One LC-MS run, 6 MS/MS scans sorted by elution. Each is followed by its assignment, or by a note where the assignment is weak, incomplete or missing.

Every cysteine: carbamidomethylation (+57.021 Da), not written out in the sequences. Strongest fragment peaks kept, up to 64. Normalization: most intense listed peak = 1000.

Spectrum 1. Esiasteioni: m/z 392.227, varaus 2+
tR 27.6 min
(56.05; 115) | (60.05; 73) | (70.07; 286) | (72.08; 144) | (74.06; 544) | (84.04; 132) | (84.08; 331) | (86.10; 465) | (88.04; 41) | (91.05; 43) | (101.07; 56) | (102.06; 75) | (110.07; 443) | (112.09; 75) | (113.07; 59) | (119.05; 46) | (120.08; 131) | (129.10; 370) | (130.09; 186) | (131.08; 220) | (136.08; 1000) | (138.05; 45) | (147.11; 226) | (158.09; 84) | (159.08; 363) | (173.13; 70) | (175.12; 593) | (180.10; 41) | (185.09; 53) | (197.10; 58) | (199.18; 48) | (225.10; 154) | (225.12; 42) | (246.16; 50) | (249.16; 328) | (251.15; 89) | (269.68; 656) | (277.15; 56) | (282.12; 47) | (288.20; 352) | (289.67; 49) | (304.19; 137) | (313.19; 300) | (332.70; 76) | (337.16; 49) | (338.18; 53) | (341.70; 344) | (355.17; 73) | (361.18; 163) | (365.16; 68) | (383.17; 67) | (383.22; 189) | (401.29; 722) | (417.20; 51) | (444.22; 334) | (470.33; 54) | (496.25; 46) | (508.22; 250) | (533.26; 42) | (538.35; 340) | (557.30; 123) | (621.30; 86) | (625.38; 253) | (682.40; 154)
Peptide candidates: {"TGSHLLR": "99%"}
Peak annotations: y1 = 175.12, y2 = 288.20, y3 = 401.29, y4 = 538.35, y4++ = 269.68, y5 = 625.38, y5++ = 313.19, y6 = 682.40, y6++ = 341.70, b2 = 159.08, b4 = 383.17, b5 = 496.25, y1-NH3 = 158.09, y5-H2O++ = 304.19, y6-H2O++ = 332.70, b4-H2O = 365.16, a1 = 74.06, a2 = 131.08, a4 = 355.17, p-H2O++ = 383.22, int(SH-CO) = 197.10, int(SH) = 225.10, int(HL) = 251.15, int(GSH) = 282.12, int(SHL) = 338.18, S immonium = 60.05, L/I immonium = 86.10, H immonium = 110.07, R-NH3 immonium = 112.09

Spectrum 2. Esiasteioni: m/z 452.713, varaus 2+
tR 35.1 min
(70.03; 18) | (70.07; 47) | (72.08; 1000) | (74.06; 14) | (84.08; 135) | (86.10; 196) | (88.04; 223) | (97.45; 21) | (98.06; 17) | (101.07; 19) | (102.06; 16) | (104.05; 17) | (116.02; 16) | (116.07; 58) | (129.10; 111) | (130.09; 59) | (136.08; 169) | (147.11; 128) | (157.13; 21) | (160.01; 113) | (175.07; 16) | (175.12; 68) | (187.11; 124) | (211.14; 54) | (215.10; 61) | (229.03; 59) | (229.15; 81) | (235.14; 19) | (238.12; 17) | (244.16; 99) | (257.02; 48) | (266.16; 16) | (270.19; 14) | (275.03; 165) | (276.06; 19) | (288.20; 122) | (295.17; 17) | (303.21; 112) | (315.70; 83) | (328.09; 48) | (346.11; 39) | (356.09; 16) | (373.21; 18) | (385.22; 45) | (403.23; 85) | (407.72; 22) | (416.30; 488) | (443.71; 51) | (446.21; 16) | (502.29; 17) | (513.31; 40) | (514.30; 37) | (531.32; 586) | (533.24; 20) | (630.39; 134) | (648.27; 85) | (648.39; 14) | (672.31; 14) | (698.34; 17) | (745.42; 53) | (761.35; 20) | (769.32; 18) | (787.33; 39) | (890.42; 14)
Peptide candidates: {"SSGDGPDLR at M+1": "30%"}
Peak annotations: y1 = 175.12, y2 = 288.20, y3 = 403.23, b2 = 175.07, y2-H2O = 270.19, y3-H2O = 385.22, P immonium = 70.07, L/I immonium = 86.10, D immonium = 88.04

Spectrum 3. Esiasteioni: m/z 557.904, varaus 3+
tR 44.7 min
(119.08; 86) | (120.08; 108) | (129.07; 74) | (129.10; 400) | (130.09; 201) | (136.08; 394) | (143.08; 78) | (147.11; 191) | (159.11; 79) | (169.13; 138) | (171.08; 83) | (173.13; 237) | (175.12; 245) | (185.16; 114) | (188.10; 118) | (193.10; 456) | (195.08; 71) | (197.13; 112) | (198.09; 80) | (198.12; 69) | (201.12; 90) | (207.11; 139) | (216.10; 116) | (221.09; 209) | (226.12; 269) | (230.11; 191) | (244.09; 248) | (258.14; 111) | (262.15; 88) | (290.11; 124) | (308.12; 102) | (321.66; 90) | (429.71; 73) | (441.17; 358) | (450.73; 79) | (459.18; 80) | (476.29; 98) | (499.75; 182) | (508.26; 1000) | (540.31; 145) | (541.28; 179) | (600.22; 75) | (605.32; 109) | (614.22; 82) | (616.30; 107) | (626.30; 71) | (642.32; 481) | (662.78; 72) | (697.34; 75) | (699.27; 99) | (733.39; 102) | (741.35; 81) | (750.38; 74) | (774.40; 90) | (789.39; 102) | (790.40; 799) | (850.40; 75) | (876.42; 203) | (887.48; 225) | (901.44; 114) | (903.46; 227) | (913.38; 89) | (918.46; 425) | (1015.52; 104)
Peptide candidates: {"NTDQASMPENTVAQK + a calcium ion in place of two protons (+37.947 Da) (site open)": "40%"}
Peak annotations: y1 = 147.11, b2 = 216.10, b4 = 459.18, y1-H2O = 129.10, y1-NH3 = 130.09, y2-NH3 = 258.14, y12-NH3++ = 662.78, b2-H2O = 198.09, b4-H2O = 441.17, b6-NH3 = 600.22, a2 = 188.10

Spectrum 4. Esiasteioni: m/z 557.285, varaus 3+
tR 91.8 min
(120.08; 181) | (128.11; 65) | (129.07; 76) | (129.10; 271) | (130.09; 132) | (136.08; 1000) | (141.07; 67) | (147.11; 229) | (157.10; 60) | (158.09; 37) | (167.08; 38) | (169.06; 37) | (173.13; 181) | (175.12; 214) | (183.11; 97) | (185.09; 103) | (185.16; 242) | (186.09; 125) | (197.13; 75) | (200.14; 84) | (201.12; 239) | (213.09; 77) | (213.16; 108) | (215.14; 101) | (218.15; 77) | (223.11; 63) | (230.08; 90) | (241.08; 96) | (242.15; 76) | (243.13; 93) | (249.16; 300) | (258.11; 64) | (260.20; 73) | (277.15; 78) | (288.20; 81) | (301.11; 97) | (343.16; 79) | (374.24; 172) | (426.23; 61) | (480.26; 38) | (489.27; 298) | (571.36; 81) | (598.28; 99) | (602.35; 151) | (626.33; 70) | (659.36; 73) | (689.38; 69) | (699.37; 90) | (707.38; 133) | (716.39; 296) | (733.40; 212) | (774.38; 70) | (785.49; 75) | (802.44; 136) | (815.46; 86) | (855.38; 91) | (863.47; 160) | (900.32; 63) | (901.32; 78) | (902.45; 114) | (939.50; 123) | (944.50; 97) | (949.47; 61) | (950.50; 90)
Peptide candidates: {"ANDPSLQEVNLN[+0.9840]NIK": "95%"}
Peak annotations: y1 = 147.11, y2 = 260.20, y3 = 374.24, y4 = 489.27, y5 = 602.35, y6 = 716.39, y7 = 815.46, y8 = 944.50, b2 = 186.09, b3 = 301.11, b6 = 598.28, b8 = 855.38, y1-H2O = 129.10, y1-NH3 = 130.09, y6-NH3 = 699.37, b2-NH3 = 169.06, a2 = 158.09, int(EVN) = 343.16, int(PSLQ) = 426.23

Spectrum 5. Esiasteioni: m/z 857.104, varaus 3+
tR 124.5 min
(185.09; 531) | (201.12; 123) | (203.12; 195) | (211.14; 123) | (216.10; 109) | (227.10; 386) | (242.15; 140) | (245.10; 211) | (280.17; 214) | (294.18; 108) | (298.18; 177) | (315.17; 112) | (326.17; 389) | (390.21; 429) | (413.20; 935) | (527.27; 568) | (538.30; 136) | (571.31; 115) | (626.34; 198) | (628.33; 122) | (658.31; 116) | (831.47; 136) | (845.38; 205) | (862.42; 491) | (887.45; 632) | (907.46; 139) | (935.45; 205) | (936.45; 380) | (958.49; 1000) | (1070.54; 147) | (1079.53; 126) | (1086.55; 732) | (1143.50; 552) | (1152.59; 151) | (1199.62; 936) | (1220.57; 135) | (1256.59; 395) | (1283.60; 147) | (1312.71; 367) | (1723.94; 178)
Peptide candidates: {"SPLDPM[+15.9949]TSPGSGLILQANFVHSQR at M+1": "95%"}
Peak annotations: y3 = 390.21, y4 = 527.27, y5 = 626.34, y7 = 887.45, y8 = 958.49, y9 = 1086.55, y10 = 1199.62, y11 = 1312.71, y16 = 1723.94, b2 = 185.09, b3 = 298.18, b4 = 413.20, b8 = 845.38, b12 = 1143.50, b13 = 1256.59, b3-H2O = 280.17, b10-CH4SO = 935.45, int(PL) = 211.14, int(SQ) = 216.10, int(LQ) = 242.15, int(PM[+15.9949]) = 245.10, int(PLD) = 326.17, b10-CH4SO isotope = 936.45

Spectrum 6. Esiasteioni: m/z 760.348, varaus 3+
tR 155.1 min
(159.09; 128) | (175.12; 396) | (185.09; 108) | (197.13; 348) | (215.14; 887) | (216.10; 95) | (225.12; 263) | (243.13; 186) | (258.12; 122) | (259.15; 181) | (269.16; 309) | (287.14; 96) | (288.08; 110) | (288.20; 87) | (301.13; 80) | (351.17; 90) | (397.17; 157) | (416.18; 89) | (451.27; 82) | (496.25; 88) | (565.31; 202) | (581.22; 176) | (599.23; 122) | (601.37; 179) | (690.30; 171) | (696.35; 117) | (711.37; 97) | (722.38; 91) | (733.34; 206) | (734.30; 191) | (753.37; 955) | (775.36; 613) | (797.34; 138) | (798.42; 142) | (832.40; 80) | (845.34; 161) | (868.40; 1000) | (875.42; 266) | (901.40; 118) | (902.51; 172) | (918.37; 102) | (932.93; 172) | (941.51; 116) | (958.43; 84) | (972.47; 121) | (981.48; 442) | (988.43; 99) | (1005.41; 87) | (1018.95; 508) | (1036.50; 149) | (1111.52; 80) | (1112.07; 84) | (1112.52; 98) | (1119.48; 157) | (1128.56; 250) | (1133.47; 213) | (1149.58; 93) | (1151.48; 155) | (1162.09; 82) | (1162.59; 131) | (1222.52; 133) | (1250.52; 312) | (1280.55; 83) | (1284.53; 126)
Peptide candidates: unidentified

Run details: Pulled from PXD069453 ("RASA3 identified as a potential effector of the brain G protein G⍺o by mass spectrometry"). Sample: Mus musculus. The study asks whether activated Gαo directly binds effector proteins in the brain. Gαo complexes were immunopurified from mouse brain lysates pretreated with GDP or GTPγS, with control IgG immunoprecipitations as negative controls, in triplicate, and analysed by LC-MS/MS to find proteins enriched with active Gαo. The sample: material: whole brain lysate immunoprecipitate; treatment: control IgG IP; extract: gel plug in-gel tryptic digest. The proteins were cleaved with trypsin. Instrument for these spectra: Q Exactive Plus.